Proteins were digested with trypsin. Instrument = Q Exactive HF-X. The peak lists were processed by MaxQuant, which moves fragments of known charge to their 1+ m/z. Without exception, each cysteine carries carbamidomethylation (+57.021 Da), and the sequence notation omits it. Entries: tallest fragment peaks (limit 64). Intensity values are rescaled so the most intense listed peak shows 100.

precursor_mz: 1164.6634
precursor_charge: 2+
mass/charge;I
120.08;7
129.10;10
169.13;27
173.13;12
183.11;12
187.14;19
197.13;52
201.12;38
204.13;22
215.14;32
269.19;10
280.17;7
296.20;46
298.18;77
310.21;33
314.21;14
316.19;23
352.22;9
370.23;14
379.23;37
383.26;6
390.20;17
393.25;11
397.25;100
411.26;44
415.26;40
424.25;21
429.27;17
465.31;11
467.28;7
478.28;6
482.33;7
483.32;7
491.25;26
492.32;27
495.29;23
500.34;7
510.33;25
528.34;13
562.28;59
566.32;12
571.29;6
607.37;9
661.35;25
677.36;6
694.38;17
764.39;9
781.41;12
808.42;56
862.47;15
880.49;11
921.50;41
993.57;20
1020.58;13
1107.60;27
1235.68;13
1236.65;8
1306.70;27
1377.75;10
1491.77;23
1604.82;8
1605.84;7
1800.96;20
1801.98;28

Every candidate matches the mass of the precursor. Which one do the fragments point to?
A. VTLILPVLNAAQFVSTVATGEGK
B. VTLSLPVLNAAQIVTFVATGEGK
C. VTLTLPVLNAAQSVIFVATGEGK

The peptide is VTLTLPVLNAAQSVIFVATGEGK (C). How many b and y ions does each candidate match? 7 for A, 8 for B and 18 for C.

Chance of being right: 99%
Marked peaks:
- b4-18, 397.25
- internal-TLT-18, 298.18
- y6, 562.28
- y8, 808.42
- internal-PV, 197.13
- b3-18, 296.20
- internal-TLPV, 411.26
- y9, 921.50
- b4, 415.26
- b2, 201.12
- internal-LPV, 310.21
- internal-TL, 215.14
- y13, 1306.70
- y11, 1107.60
- internal-PV-28, 169.13
- y5, 491.25
- b5-18, 510.33
- y7, 661.35
- internal-TLT, 316.19
- y15, 1491.77
- internal-PVLNA, 495.29
- y2, 204.13
- y18, 1800.96
- internal-TL-28, 187.14
- y4, 390.20
- b3, 314.21
- y10, 1020.58
- y12, 1235.68
- b5, 528.34
- b2-18, 183.11
- a2, 173.13
- y14, 1377.75
- y1-18, 129.10
- b6-18, 607.37
- F immonium, 120.08
- a5, 500.34